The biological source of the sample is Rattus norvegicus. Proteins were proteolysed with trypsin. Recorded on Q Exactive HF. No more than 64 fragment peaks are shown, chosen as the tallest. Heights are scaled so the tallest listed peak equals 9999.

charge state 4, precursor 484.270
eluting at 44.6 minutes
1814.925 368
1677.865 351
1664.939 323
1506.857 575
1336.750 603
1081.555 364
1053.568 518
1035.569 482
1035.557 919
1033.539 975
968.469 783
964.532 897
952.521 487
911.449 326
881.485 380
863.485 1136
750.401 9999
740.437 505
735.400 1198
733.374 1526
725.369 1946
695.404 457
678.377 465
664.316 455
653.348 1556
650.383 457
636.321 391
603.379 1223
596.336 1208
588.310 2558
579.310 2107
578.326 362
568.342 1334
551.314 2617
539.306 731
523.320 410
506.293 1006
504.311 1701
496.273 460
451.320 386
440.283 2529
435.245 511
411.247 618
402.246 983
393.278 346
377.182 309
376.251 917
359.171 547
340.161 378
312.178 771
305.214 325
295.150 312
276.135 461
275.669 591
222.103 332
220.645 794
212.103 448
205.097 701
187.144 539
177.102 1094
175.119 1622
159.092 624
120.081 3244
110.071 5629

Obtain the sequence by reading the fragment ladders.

The precursor, m/z 484.270 with charge state 4+, has neutral mass 1933.051 Da.

The y-ion series, read from the C-terminus, with a start of 19.018 (water plus a proton):
y1 175.119: +156.101 = R
y2 312.178: +137.059 = H
y3 411.247: +99.069 = V
y4 539.306: +128.059 = Q
y5 653.348: +114.042 = N
y6 750.401: +97.053 = P
y7 863.485: +113.084 = L/I
y8 964.532: +101.047 = T
y9 1035.569: +71.037 = A
Last y ion to whole peptide (MH+): 898.49 = a gap, not read here

b ions in order from the N-terminus, measured from a proton (1.007):
b2 596.336: +595.329 = maybe Q + Y, after taking off the terminal +304.21; order not shown
b3 695.404: +99.068 = V

Given the precursor mass, the b ion at 695.404 and the y ion at 1035.569 break bonds that are 204.09 apart: maybe F + G; order not shown

These singly charged ions give only part of the sequence: {595.329}V{204.09}ATLPNQVHR. Read L as L or I.

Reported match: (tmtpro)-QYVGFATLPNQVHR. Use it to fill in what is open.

Gap 595.329 -> (tmtpro)-QY (595.329)
Gap 204.09 -> GF (204.090)
Calculated mass 1933.049 Da; observed 1933.051 Da.

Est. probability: 99%
Assignments:
110.071: imm. H
120.081: imm. F
175.119: y1
177.102: int GF-CO
205.097: int GF
212.103: int PN
276.135: int GFA
295.150: y2-NH3
305.214: cleaved tag
312.178: y2
340.161: int PNQ
377.182: int GFAT
411.247: y3
539.306: y4
568.342: a2
578.326: b2-H2O
579.310: b2-NH3
596.336: b2
636.321: y5-NH3
653.348: y5
678.377: b3-NH3
695.404: b3
733.374: y6-NH3
735.400: b4-NH3
750.401: y6
863.485: y7
881.485: b5-H2O
952.521: b6-H2O
964.532: y8
1035.569: y9
1053.568: b7-H2O